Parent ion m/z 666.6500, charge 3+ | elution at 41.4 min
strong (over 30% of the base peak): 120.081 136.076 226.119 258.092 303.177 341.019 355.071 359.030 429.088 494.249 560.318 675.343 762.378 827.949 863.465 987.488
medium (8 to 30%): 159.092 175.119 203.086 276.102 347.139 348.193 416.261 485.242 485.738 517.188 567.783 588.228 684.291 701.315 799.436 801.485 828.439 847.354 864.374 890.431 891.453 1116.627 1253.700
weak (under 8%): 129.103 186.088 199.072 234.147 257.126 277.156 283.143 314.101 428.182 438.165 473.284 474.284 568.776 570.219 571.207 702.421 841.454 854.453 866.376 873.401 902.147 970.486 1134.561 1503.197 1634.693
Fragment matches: 762.378: y8; 987.488: y10; 494.249: y10²⁺; 120.081: imm F; 560.318: y6; 226.119: int. PQ; 136.076: imm Y; 303.177: y3; 675.343: y7; 567.783: y11²⁺; 864.374: b8; 348.193: int. ALY; 890.431: y9; 588.228: b6; 701.315: b7; 517.188: b5; 175.119: y1; 485.738: y10-NH3²⁺; 847.354: b8-NH3; 684.291: b7-NH3; 416.261: y4; 485.242: y10-H2O²⁺; 873.401: y9-NH3; 1134.561: y11; 570.219: b6-H2O; 186.088: int. NA; 473.284: y5; 277.156: int. LY; 314.101: b3-H2O; 571.207: b6-NH3; 257.126: int. NAA
Interpretation: DSENAALYFPQSDSGLGAR (confidence 99%)
Mods: none; Formula: C85H128N24O32; Calculated mass: 1996.9126 Da; Precursor error: +7.8 ppm; Explained intensity: 59%; Backbone bonds with an ion: 13 of 18; Source protein: Phosphatidate phosphatase LPIN3 (LPIN3, Q9BQK8); Residues: 390-408; Species: Homo sapiens; Order not fixed by the main ion series: D1-A5, G17-A18

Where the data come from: Species: Homo sapiens. Fragmented by HCD.